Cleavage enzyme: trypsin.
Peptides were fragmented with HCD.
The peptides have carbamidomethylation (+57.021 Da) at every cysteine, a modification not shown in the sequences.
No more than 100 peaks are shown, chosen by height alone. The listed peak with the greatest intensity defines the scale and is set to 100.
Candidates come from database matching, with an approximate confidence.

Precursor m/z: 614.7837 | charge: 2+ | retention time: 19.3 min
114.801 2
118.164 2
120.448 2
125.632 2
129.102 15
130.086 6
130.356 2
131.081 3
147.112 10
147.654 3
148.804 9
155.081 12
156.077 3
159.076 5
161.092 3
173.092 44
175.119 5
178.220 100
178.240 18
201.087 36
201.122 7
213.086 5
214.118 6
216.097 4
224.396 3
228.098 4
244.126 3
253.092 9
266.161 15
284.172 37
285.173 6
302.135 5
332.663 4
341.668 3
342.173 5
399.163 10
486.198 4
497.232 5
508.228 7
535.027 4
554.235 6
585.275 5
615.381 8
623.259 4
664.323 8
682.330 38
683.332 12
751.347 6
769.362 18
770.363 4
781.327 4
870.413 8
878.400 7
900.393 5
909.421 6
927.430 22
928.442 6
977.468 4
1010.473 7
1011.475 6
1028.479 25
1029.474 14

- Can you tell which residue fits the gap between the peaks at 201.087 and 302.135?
  Subtraction gives 101.048, which matches the residue mass of threonine (T) (101.048).

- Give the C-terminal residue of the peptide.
  K, that is, lysine.

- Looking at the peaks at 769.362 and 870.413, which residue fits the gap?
  A gap of 101.051 fits threonine (T), residue mass 101.048.

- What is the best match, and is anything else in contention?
  AETGTSPWDHK
Confidence in the match: 0.99

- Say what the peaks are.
  m/z 129.10: y(1)-H2O
m/z 130.09: y(1)-NH3
m/z 131.08: TG-CO internal
m/z 147.11: y(1)
m/z 159.08: TG internal
m/z 173.09: a(2)
m/z 201.09: b(2)
m/z 253.09: DH internal
m/z 266.16: y(2)-H2O
m/z 284.17: y(2)
m/z 285.17: y(2) M+1
m/z 302.14: b(3)
m/z 332.66: y(5)-H2O++
m/z 341.67: y(5)++
m/z 399.16: PWD internal
m/z 486.20: SPWD internal
m/z 585.28: y(4)
m/z 664.32: y(5)-H2O
m/z 682.33: y(5)
m/z 683.33: y(5) M+1
m/z 751.35: y(6)-H2O
m/z 769.36: y(6)
m/z 770.36: y(6) M+1
m/z 870.41: y(7)
m/z 909.42: y(8)-H2O
m/z 927.43: y(8)
m/z 928.44: y(8) M+1
m/z 1010.47: y(9)-H2O
m/z 1011.48: y(9)-H2O M+1
m/z 1028.48: y(9)
m/z 1029.47: y(9) M+1

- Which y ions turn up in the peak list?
  y1, y2, y4, y5, y6, y7, y8 and y9.

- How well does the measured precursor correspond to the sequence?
  The error is +0.7 ppm, given a calculated m/z of 614.7833.

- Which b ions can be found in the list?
  b2 and b3.

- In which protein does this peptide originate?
  Transcription factor STKL1 (STKL1, Q8LG05), residues 161 to 171 (other genes whose proteins hold it: 5).